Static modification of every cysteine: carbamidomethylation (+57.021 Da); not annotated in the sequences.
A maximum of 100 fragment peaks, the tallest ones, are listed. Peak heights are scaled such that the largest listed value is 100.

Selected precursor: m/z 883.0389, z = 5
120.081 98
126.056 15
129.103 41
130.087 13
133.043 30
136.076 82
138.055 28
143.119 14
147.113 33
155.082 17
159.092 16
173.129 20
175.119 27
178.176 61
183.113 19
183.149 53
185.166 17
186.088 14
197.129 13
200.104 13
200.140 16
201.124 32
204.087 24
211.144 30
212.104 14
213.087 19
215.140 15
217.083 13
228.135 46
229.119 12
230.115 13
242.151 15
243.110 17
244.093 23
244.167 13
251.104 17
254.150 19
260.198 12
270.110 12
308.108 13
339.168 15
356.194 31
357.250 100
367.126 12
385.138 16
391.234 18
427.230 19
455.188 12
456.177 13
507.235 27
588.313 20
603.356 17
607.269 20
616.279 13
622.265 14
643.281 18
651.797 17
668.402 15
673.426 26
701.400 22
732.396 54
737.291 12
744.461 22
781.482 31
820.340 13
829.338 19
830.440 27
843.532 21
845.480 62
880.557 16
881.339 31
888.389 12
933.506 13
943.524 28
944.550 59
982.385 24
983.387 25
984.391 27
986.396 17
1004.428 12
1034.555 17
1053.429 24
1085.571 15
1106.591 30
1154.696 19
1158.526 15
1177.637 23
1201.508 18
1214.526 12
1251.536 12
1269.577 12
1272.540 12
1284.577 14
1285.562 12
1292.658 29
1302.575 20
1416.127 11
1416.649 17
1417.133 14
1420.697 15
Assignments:
| m/z | ion |
|---|---|
| 147.11 | y(1) +K |
| 260.20 | y(2) +L |
| 357.25 | y(3) +P |
| 603.36 | y(5) +M(ox)V |
| 732.40 | y(6) +E |
| 845.48 | y(7) +L |
| 944.55 | y(8) +V |
| 1154.70 | y(10) +PI |
| 228.14 | b(2) +LN |
| 356.19 | b(3) +Q |
| 427.23 | b(4) +A |
| 1085.57 | b(10) |
| 129.10 | y(1)-H2O |
| 130.09 | y(1)-NH3 |
| 668.40 | y(6)-CH4SO |
| 781.48 | y(7)-CH4SO |
| 880.56 | y(8)-CH4SO |
| 339.17 | b(3)-NH3 |
| 200.14 | a(2) |
| 120.08 | immonium F |
| 133.04 | immonium C(cam) |
| 136.08 | immonium Y |
Best match: LNQATVTSNRPGLFYGQCSEICGSNHSFMPIVLEM(ox)VPLK
Reliability: highly likely
Theoretical neutral mass: 4410.1269 Da
Intensity explained: 36%
Bonds covered: 12 of 38
Precursor neutral mass: 4410.158 Da

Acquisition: The sample: organism: Mus musculus; material: brain; treatment: hexosaminidase. enzyme=trypsin. The instrument was Orbitrap Fusion Lumos, and the fragmentation method was HCD.